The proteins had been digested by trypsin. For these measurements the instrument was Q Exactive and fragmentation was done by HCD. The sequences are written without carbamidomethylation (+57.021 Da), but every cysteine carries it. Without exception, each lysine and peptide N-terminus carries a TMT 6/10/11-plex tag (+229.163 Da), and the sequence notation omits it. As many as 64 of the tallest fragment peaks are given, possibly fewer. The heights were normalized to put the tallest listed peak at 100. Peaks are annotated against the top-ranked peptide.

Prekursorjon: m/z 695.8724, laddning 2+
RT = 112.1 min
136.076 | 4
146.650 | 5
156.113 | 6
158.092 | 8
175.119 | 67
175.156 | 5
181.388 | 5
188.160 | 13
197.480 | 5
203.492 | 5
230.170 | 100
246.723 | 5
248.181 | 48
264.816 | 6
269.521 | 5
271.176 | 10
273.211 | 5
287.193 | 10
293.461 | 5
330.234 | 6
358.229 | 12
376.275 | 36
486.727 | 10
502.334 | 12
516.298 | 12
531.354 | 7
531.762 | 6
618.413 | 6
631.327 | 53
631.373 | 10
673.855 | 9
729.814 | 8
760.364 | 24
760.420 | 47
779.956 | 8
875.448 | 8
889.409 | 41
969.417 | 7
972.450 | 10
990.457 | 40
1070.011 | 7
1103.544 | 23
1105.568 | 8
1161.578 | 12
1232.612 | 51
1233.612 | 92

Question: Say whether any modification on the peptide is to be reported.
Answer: No modifications to list.

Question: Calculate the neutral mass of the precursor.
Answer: Using (m/z − 1.00728) × 2, the mass is 1389.730 Da.

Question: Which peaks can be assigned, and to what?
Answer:
230.17,whole tag
175.12,y1
631.33,b5
760.42,y6
889.41,b7
990.46,b8
760.36,b6
1103.54,b9
502.33,y4
358.23,b2
516.30,b4
271.18,y2-NH3
287.19,b1
631.37,y5
972.45,b8-H2O
158.09,y1-NH3
875.45,y7
330.23,a2

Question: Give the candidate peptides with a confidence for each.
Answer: GAGTDEETLIR, probability 0.99

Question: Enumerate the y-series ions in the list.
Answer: y1, y4, y5, y6 and y7.

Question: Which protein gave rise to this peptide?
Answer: Annexin A13 (ANXA13, P27216), residues 260 to 270.

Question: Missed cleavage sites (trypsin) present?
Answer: Zero missed sites.

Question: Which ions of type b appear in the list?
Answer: b1, b2, b4, b5, b6, b7, b8 and b9.